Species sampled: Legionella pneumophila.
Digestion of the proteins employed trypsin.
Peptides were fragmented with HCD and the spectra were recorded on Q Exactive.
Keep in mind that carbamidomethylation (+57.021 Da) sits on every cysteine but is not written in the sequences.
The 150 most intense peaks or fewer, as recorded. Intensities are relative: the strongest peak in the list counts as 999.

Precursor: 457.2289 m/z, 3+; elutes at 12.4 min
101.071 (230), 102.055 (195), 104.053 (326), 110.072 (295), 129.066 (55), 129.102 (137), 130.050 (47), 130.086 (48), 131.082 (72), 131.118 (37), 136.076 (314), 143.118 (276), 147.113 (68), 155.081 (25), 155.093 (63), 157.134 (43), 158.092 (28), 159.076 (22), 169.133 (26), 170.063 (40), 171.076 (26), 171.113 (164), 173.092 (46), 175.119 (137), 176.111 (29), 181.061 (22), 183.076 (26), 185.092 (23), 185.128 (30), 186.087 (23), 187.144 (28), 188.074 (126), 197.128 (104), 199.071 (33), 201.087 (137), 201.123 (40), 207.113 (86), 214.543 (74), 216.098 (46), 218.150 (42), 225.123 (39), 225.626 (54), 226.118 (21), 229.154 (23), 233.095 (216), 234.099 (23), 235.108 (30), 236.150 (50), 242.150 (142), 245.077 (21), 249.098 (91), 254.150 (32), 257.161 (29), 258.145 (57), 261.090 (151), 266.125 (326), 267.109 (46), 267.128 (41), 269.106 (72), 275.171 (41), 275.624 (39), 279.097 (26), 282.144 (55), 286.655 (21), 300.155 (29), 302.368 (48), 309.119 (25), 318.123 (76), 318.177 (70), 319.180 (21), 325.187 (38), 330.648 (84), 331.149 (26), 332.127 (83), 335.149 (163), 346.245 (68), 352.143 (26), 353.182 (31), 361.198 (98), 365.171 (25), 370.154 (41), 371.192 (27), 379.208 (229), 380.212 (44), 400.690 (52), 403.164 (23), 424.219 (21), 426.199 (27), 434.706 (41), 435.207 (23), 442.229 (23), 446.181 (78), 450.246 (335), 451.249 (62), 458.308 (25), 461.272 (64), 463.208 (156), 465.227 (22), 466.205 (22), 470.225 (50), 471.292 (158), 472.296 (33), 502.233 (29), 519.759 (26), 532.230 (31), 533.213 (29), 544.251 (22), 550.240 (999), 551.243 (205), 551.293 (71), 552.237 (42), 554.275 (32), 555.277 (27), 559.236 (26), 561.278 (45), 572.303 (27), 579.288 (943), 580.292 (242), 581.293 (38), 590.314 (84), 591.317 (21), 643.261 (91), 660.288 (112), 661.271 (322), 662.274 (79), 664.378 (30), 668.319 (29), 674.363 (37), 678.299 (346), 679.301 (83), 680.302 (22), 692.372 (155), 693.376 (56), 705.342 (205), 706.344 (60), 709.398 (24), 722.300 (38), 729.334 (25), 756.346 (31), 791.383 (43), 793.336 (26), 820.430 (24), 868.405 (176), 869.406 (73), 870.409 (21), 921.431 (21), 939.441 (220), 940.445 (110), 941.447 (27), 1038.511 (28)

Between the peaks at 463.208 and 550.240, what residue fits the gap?
They sit 87.032 apart, and that matches serine (S) (residue mass 87.032).

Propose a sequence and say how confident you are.
- HQLAELQSQCR, 90%

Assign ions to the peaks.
[(101.071, "imm(Q)"), (102.055, "imm(E)"), (110.072, "imm(H)"), (157.134, "internal LA-CO"), (158.092, "y1-NH3+"), (173.092, "internal AE-CO"), (175.119, "y1+"), (183.076, "internal AE-H2O"), (185.128, "internal LA"), (201.087, "internal AE"), (216.098, "internal QS"), (225.626, "b4++"), (242.150, "internal QL"), (249.098, "b2-NH3+"), (266.125, "b2+"), (267.109, "y4-NH3++"), (267.128, "b2+ iso1"), (275.624, "y4++"), (318.123, "y2-NH3+"), (330.648, "y5-H2O++"), (331.149, "y5-H2O++ iso1"), (335.149, "y2+"), (353.182, "internal ELQ-H2O"), (361.198, "b3-H2O+"), (371.192, "internal ELQ"), (379.208, "b3+"), (380.212, "b3+ iso1"), (442.229, "internal QLAE"), (446.181, "y3-NH3+"), (450.246, "b4+"), (451.249, "b4+ iso1"), (463.208, "y3+"), (532.230, "y4-H2O+"), (533.213, "y4-NH3+"), (550.240, "y4+"), (551.243, "y4+ iso1"), (551.293, "a5+"), (561.278, "b5-H2O+"), (579.288, "b5+"), (580.292, "b5+ iso1"), (581.293, "b5+ iso2"), (660.288, "y5-H2O+"), (661.271, "y5-NH3+"), (662.274, "y5-NH3+ iso1"), (664.378, "a6+"), (674.363, "b6-H2O+"), (678.299, "y5+"), (679.301, "y5+ iso1"), (680.302, "y5+ iso2"), (692.372, "b6+"), (693.376, "b6+ iso1"), (791.383, "y6+"), (820.430, "b7+")]

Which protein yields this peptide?
Mechanosensitive ion channel (JBJ86_03065, A0AAN5SZU3), residues 114 to 124; the same sequence is also encoded elsewhere (other genes: 4).

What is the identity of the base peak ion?
That peak, m/z 550.240, is y4+: the last 4 residues (SQCR), charge 1+.